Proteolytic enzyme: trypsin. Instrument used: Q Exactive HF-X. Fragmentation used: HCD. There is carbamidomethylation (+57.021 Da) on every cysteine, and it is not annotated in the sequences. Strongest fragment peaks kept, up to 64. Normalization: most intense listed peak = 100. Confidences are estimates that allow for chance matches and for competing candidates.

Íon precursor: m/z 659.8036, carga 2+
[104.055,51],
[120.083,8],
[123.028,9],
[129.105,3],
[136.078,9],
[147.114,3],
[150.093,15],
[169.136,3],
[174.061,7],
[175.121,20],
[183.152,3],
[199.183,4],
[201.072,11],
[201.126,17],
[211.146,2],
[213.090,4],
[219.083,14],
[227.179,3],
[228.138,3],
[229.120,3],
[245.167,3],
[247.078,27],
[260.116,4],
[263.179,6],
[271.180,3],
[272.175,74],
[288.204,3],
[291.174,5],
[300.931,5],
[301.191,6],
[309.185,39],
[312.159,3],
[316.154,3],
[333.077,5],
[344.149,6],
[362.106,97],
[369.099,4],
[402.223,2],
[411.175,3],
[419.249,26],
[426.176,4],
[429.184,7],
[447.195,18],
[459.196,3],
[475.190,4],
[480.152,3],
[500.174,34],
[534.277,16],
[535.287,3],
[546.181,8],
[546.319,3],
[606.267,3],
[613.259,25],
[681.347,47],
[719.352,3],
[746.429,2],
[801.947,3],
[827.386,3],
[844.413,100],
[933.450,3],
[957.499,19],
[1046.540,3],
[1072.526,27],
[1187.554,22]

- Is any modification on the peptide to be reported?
  No reportable modification.

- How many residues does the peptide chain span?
  It contains 10 residues.

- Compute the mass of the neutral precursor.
  1317.593 Da; that is (m/z − 1.00728) times 2.

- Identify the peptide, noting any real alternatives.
  MDDIYFDMLR, firm, 99%

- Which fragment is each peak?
  - 175.121: y1
- 288.204: y2
- 419.249: y3
- 534.277: y4
- 681.347: y5
- 844.413: y6
- 957.499: y7
- 1072.526: y8
- 1187.554: y9
- 247.078: b2
- 362.106: b3
- 475.190: b4
- 271.180: y2-NH3
- 402.223: y3-NH3
- 827.386: y6-NH3
- 219.083: a2
- 447.195: a4
- 201.126: internal DI-CO
- 229.120: internal DI
- 344.149: internal DDI
- 104.055: M immonium
- 120.083: F immonium
- 136.078: Y immonium

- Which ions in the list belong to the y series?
  y1, y2, y3, y4, y5, y6, y7, y8 and y9.